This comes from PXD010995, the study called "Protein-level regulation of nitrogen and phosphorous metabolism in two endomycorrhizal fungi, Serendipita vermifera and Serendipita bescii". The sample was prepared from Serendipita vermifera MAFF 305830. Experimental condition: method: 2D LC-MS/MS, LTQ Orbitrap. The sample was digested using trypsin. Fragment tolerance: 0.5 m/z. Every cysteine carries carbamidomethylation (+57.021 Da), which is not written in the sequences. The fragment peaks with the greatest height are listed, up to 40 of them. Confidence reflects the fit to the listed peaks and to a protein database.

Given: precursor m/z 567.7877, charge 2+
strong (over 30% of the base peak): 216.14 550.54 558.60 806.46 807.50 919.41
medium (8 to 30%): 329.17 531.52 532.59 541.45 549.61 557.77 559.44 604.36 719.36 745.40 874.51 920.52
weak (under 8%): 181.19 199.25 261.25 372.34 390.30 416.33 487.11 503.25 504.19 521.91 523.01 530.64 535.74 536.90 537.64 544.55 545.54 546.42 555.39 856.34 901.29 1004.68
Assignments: 261.25 [y2 +NK], 390.30 [y3 +E], 604.36 [y5 +TL], 719.36 [y6 +D], 806.46 [y7 +S], 919.41 [y8 +L], 216.14 [b2 +SQ], 329.17 [b3 +L], 416.33 [b4 +S], 745.40 [b7 +DTL], 874.51 [b8 +E], 372.34 [y3-H2O], 856.34 [b8-H2O], 558.60 [parent-H2O^2], 807.50 [y7 13C], 920.52 [y8 13C]
ID: SQLSDTLENK [99%]
Modifications: none | Mass error: +3.9 ppm | Matched intensity: 65% | Bond coverage: 6 of 9 | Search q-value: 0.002 | Order not fixed by the main ion series: S1-Q2, T6-L7, N9-K10